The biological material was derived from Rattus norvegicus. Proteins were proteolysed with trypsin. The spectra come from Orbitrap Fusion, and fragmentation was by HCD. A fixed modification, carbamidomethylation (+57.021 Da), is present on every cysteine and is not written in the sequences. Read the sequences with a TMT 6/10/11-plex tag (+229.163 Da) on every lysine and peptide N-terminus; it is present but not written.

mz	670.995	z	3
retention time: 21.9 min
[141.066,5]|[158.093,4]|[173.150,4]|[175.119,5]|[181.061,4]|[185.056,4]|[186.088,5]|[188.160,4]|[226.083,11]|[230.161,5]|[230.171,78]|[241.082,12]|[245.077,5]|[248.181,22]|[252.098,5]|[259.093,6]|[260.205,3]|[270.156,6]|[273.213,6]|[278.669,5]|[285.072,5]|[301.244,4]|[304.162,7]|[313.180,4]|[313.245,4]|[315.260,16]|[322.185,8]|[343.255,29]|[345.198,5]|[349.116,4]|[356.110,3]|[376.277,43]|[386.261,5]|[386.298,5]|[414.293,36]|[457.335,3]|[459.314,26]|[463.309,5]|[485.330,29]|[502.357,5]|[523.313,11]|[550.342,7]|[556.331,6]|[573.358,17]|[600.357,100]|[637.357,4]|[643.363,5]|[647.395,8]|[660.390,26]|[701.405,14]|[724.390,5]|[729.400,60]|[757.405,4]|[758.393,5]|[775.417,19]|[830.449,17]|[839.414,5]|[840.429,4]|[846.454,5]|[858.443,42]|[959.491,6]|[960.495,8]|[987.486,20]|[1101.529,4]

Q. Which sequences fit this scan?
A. LAADEEENADSNM(+15.99)K 0.99

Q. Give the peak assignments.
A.
- 376.277: y1
- 523.313: y2
- 637.357: y3
- 724.390: y4
- 839.414: y5
- 343.255: b1
- 414.293: b2
- 485.330: b3
- 600.357: b4
- 729.400: b5
- 858.443: b6
- 987.486: b7
- 1101.529: b8
- 459.314: y2-CH4SO
- 573.358: y3-CH4SO
- 660.390: y4-CH4SO
- 775.417: y5-CH4SO
- 846.454: y6-CH4SO
- 960.495: y7-CH4SO
- 840.429: b6-H2O
- 315.260: a1
- 386.298: a2
- 457.335: a3
- 701.405: a5
- 830.449: a6
- 959.491: a7
- 158.093: internal NA-CO
- 186.088: internal NA
- 241.082: internal EE-H2O
- 245.077: internal DE
- 259.093: internal EE
- 230.171: intact tag

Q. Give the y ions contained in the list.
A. y1, y2, y3, y4 and y5.

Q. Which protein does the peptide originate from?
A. Transferrin receptor protein 1 (Tfrc, Q99376), residues 40 to 53.